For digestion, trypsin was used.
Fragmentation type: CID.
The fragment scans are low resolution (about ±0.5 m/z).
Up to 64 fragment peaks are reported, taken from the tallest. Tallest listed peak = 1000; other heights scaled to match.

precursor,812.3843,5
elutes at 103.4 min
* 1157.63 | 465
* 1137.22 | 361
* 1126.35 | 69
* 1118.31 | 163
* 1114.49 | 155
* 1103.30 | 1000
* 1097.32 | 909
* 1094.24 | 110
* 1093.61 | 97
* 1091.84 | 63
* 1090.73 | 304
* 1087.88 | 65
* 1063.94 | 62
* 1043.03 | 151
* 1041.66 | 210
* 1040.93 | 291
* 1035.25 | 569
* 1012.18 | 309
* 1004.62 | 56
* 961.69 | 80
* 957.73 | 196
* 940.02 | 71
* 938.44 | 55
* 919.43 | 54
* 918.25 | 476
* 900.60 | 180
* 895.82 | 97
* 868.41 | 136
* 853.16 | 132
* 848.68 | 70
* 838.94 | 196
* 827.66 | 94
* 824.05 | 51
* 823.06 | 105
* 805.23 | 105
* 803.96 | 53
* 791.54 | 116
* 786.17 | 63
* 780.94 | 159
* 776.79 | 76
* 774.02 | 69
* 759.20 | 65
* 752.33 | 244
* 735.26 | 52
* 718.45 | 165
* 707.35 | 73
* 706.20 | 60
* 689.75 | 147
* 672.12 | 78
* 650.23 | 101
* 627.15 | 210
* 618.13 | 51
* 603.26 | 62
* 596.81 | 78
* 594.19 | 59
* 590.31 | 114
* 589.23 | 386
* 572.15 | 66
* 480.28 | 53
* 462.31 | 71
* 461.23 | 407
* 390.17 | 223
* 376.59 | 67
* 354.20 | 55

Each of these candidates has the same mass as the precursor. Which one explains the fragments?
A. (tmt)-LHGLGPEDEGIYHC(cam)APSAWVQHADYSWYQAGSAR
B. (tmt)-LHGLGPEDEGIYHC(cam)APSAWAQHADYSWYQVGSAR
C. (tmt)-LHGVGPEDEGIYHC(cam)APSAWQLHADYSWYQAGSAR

A
In terms of matched b and y ions, the counts are 29 for A, 19 for B and 16 for C.

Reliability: near certain, 99%
Interpreted peaks: 354.20 b5^2 | 390.17 y4 | 461.23 y5 | 480.28 b2 | 572.15 y6-NH3 | 589.23 y6 | 590.31 y6 iso1 | 650.23 b4 | 707.35 b5 | 735.26 y7-NH3 | 752.33 y7 | 938.44 y8 | 940.02 b15^2 | 957.73 b24^3 | 1012.18 b25^3 | 1040.93 b26^3 | 1090.73 y19^2 | 1103.30 b27^3 | 1137.22 y30^3 | 1157.63 b28^3